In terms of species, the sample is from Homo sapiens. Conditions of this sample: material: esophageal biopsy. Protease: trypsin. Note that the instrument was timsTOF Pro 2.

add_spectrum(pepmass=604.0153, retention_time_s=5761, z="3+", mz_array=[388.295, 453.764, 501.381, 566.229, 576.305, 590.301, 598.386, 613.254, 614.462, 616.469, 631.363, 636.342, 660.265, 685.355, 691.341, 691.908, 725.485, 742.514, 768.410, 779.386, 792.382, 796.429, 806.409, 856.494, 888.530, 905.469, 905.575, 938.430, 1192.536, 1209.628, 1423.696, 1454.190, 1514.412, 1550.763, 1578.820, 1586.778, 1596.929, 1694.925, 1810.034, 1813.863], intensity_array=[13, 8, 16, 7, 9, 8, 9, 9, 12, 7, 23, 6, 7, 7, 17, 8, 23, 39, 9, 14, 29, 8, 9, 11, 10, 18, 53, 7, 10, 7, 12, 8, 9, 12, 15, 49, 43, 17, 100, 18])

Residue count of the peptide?
15 residues in total.

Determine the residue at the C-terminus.
K, lysine.

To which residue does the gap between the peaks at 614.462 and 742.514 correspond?
They sit 128.052 apart, and that matches glutamine (Q) (residue mass 128.059).

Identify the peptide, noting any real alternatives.
VNSKFDTIYQILLKK
Confidence: 0.99

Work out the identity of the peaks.
388.295 → y(3)
501.381 → y(4)
614.462 → y(5)
742.514 → y(6)
905.575 → y(7)
1596.929 → y(13)
576.305 → b(5)
691.341 → b(6)
792.382 → b(7)
905.469 → b(8)
725.485 → y(6)-NH3
1810.034 → p

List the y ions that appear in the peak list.
y3, y4, y5, y6, y7 and y13.

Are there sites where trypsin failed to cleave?
2, on the C-terminal side of K4 and K14.

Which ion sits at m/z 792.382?
Peak m/z 792.382 -> b(7): the first 7 residues (VNSKFDT), charge 1+.

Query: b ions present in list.
b5, b6, b7 and b8.